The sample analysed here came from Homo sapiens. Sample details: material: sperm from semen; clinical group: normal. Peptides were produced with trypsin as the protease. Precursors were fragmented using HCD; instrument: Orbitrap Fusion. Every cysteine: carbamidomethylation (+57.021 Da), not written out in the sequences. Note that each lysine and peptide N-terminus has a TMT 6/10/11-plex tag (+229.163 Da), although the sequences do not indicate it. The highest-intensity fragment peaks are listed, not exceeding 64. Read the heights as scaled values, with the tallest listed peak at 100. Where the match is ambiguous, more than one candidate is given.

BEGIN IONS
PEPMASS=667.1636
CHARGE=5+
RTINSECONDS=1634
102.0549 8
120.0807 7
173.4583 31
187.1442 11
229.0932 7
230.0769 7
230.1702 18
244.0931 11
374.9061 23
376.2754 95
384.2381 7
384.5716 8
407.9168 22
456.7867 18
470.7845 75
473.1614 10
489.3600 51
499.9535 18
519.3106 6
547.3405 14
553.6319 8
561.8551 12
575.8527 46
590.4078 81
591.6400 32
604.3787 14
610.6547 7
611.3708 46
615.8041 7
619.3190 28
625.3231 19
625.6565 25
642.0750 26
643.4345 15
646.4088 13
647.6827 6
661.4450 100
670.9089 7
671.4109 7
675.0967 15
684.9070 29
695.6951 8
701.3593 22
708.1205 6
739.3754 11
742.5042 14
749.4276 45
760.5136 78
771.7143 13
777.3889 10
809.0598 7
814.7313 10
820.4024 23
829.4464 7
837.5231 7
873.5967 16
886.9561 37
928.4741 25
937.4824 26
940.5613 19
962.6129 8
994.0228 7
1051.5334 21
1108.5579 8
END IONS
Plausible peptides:
  KESHPLAFECDTLDNNEIVATIK: 99%
Modified residues: only the fixed ones
Molecular formula: C138[13C]12H242N33[15N]3O46S
Calculated mass: 3330.7738 Da
Share of listed intensity explained: 79%
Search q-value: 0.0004
Protein: Sperm acrosome membrane-associated protein 1 (SPACA1, Q9HBV2)
Position in protein: 174-196
Taxon: Homo sapiens
Assignments: imm E (102.05), imm F (120.08), int(NN) (229.09), int(DN) (230.08), intact tag (230.17), int(NE) (244.09), y1 (376.28), b6(3+) (384.24), b6(3+) iso1 (384.57), b7(3+) (407.92), b4(2+) (470.78), int(DNNE) (473.16), y2 (489.36), b9(3+) (499.95), b5(2+) (519.31), b6(2+) (575.85), y3 (590.41), b11(3+) (591.64), b7(2+) (611.37), b12(3+) (625.32), b12(3+) iso1 (625.66), y4-H2O (643.43), y4 (661.45), b8(2+) (684.91), b14(3+) (701.36), b15(3+) (739.38), y5-H2O (742.50), b9(2+) (749.43), y5 (760.51), b16(3+) (777.39), b17(3+) (820.40), b10(2+) (829.45), y6 (873.60), b11(2+) (886.96), b12-H2O(2+) (928.47), b12(2+) (937.48), b4 (940.56), b13(2+) (994.02), b14(2+) (1051.53), b15(2+) (1108.56)